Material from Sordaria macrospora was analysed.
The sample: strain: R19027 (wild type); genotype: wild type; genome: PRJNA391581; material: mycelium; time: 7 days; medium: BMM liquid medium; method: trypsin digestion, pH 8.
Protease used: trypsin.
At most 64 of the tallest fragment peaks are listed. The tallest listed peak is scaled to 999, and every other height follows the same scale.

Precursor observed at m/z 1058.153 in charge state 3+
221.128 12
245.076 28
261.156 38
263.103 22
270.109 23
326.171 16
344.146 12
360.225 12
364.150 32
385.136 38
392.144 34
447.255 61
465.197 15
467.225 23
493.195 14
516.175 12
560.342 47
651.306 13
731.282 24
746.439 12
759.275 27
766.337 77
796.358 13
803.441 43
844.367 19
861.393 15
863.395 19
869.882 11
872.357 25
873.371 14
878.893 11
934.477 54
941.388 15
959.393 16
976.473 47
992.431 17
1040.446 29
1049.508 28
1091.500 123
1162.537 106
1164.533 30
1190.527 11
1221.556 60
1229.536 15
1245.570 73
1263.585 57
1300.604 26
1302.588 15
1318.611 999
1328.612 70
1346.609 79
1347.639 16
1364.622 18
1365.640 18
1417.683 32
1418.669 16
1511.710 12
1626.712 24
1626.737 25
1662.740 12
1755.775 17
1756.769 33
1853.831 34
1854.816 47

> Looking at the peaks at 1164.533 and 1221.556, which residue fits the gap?
The separation is 57.023, consistent with glycine (G) at residue mass 57.021.

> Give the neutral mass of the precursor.
3171.437 Da, which is the difference m/z − 1.00728 multiplied by 3.

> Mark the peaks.
y2 (261.16); y3 (360.23); y4 (447.26); y5 (560.34); y7 (803.44); y8 (934.48); y9 (1049.51); y10 (1164.53); y11 (1221.56); y12 (1318.61); y13 (1417.68); b4 (467.23); b6 (651.31); b7 (766.34); b8 (863.40); b9 (976.47); b10 (1091.50); b11 (1162.54); b12 (1263.59); b13 (1364.62); b14 (1511.71); b15 (1626.74); b16 (1755.78); y12-H2O (1300.60); b12-H2O (1245.57); b13-H2O (1346.61); int DE (245.08); int FD (263.10); int PGD (270.11); int DPL (326.17); int DEV (344.15); int TFD (364.15); int PGDD (385.14); int FDE (392.14); int TTFD (465.20); int TFDE (493.20); int PGDDM (516.18); b16 iso1 (1756.77)

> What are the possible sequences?
* VETHPSDPLDATTFDEVPGDDMGWLSVNK | 0.99

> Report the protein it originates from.
Inosine/uridine-preferring nucleoside hydrolase domain-containing protein (SMACR_02814, A0A8S8ZXS2), residues 384 to 412.

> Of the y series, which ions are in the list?
y2, y3, y4, y5, y7, y8, y9, y10, y11, y12 and y13.

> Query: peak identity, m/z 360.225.
The peak at m/z 360.225 is the ion y3, which here means the last 3 residues (VNK), charge 1+.